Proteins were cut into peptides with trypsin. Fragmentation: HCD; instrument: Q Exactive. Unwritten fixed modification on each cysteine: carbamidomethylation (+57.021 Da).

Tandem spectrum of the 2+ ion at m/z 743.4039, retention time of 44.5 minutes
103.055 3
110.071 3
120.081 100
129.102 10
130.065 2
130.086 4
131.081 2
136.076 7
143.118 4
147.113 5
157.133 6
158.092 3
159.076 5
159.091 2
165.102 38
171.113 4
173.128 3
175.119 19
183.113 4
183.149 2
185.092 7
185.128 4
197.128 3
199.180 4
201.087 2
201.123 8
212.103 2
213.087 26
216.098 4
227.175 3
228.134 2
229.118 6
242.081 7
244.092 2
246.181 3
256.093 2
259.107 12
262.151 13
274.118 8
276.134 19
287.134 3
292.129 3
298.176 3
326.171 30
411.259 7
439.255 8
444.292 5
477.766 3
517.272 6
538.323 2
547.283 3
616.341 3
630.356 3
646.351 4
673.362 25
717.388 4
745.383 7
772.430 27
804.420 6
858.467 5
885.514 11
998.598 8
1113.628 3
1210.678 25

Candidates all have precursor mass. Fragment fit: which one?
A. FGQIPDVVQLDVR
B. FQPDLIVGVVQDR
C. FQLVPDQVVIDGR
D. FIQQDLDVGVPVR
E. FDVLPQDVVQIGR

B, FQPDLIVGVVQDR.

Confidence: 99%
Explained peaks: 175.119 (y1); 517.272 (y4); 616.341 (y5); 673.362 (y6); 772.430 (y7); 885.514 (y8); 998.598 (y9); 1113.628 (y10); 1210.678 (y11); 276.134 (b2); 158.092 (y1-NH3); 259.107 (b2-NH3); 185.092 (int(PD-CO)); 199.180 (int(LI-CO)); 201.123 (int(DL-CO)); 213.087 (int(PD)); 216.098 (int(QD-CO)); 227.175 (int(LI)); 228.134 (int(VQ)); 229.118 (int(DL)); 244.092 (int(QD)); 326.171 (int(PDL)); 439.255 (int(PDLI)); 538.323 (int(PDLIV)); 120.081 (Imm-F)